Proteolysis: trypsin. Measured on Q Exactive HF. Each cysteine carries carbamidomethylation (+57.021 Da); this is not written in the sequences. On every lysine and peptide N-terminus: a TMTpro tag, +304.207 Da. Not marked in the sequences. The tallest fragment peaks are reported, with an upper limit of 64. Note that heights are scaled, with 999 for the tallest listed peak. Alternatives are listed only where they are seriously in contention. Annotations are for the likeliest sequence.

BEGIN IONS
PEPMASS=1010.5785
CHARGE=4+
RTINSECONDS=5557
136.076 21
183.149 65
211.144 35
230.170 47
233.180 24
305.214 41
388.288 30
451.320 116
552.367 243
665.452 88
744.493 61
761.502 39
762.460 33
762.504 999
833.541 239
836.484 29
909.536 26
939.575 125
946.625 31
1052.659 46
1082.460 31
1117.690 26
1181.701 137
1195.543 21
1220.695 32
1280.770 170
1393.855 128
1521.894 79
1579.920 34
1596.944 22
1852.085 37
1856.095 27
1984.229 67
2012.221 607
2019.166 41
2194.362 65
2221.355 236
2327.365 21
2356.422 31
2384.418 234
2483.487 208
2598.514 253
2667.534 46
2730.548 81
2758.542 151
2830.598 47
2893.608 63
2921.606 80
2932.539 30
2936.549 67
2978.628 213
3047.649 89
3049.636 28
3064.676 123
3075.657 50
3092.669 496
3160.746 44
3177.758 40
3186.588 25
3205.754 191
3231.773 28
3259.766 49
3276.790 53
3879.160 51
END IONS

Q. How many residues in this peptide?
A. The peptide has 25 residues.

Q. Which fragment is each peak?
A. 136.076 [imm Y] | 183.149 [internal PI-CO] | 211.144 [internal PI] | 305.214 [cleaved tag] | 451.320 [y1] | 552.367 [y2] | 665.452 [y3] | 744.493 [y4-H2O] | 762.504 [y4] | 833.541 [y5] | 939.575 [b3] | 946.625 [y6] | 1052.659 [b4] | 1117.690 [y8] | 1181.701 [b5] | 1280.770 [b6] | 1393.855 [b7] | 1579.920 [b9] | 1984.229 [a10] | 2012.221 [b10] | 3075.657 [b19-H2O] | 3259.766 [b21-H2O]

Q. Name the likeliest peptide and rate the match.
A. SKDIEVLEGKPIYVDCYGNLAPLTK
Confidence in the match: near certain

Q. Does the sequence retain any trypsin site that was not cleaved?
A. Yes: after K2 (1 in all).

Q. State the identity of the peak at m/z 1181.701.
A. m/z 1181.701 represents b5, namely the first 5 residues (SKDIE), charge 1+.

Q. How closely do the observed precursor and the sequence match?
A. Compared with the calculated m/z (1010.5787), the error amounts to -0.2 ppm.

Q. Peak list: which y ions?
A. y1, y2, y3, y4, y5, y6 and y8.